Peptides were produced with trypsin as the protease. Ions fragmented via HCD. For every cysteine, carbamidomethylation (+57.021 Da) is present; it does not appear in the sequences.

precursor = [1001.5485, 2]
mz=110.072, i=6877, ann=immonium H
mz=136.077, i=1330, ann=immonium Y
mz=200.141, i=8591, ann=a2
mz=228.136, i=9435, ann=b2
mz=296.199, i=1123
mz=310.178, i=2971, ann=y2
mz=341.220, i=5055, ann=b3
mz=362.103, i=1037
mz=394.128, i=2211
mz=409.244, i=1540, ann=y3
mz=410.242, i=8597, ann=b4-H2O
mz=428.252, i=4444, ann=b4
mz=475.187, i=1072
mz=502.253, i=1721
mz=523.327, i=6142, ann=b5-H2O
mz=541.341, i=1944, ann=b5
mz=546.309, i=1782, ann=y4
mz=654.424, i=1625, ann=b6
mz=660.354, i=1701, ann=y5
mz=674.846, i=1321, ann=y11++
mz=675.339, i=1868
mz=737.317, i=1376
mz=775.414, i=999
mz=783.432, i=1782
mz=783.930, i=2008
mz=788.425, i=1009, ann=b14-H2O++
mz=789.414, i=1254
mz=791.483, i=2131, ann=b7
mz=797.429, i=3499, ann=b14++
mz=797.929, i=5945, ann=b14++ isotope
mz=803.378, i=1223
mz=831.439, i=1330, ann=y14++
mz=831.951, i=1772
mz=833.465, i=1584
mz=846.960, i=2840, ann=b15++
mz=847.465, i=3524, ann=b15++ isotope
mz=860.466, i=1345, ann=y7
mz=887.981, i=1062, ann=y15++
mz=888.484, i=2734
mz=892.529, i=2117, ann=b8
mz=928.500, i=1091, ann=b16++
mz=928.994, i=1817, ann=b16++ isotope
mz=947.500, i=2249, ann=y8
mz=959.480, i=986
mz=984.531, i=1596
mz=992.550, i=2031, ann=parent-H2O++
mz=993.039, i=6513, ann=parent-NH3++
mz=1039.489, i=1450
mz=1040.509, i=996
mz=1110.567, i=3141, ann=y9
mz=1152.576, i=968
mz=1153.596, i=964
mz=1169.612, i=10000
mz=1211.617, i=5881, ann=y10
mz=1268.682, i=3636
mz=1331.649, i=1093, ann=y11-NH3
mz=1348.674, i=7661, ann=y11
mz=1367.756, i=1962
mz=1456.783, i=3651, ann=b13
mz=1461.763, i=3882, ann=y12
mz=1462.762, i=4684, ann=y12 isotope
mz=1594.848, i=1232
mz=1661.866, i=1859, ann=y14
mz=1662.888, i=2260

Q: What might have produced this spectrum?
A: NILSILHTYSSLNHVYK, very high, 99%

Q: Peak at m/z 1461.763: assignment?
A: At m/z 1461.763 the ion is y12, which denotes the last 12 residues (LHTYSSLNHVYK), charge 1+.

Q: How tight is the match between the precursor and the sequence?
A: From the calculated m/z, 1001.5415, an error of +7.0 ppm follows.